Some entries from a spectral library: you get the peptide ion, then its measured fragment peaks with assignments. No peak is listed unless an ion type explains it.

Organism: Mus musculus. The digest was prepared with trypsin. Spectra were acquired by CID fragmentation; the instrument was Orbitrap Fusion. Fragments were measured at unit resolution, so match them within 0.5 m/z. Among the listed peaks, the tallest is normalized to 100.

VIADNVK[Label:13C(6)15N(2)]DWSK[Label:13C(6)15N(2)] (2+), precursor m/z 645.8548
540.0; 79 (y9(2+)) | 543.5; 24 (y4) | 636.8; 100 (p-18(2+)) | 679.2; 79 (y5) | 680.1; 29 (y5 isotope) |
863.5; 32 (b8) | 892.6; 44 (y7) | 1007.5; 21 (y8) | 1078.6; 49 (y9)
P(correct): 99%

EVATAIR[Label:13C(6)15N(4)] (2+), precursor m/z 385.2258
185.2; 11 (y1) | 229.2; 2 (b2) | 282.1; 6 (b3-18) | 298.3; 11 (y2) | 369.3; 35 (y3) |
370.3; 5 (y3 isotope) | 376.3; 100 (p-18(2+)) | 454.3; 10 (b5-18) | 455.3; 3 (b5-18 isotope) | 470.4; 12 (y4) |
471.2; 2 (y4 isotope) | 541.4; 16 (y5) | 542.3; 3 (y5 isotope) | 567.3; 16 (b6-18) | 568.3; 7 (b6-18 isotope)
P(correct): 99%

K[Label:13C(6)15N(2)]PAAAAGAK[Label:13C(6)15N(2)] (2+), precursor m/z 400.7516
234.3; 2 (b2) | 332.8; 16 (y8(2+)) | 348.2; 3 (a4) | 354.2; 3 (y4) | 391.7; 100 (p-18(2+)) |
567.4; 11 (y7) | 646.3; 7 (b8) | 664.3; 43 (y8) | 665.5; 8 (y8 isotope)
P(correct): 99%

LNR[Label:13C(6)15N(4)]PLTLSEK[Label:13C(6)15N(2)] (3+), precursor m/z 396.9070
353.3; 9 (b6(2+) or y3-18) | 371.2; 20 (y3) | 391.3; 46 (p-18(3+)) | 481.3; 33 (y8(2+)) | 484.4; 22 (y4) |
538.5; 100 (y9(2+)) | 585.3; 14 (y5)
P(correct): 95%

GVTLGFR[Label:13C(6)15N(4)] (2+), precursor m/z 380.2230
157.1; 8 (b2) | 302.2; 24 (y5(2+)) | 353.2; 11 (b4-18) | 389.3; 68 (y3) | 390.4; 3 (y3 isotope) |
428.4; 9 (b5) | 502.4; 23 (y4) | 603.4; 100 (y5) | 604.5; 11 (y5 isotope)
P(correct): 98%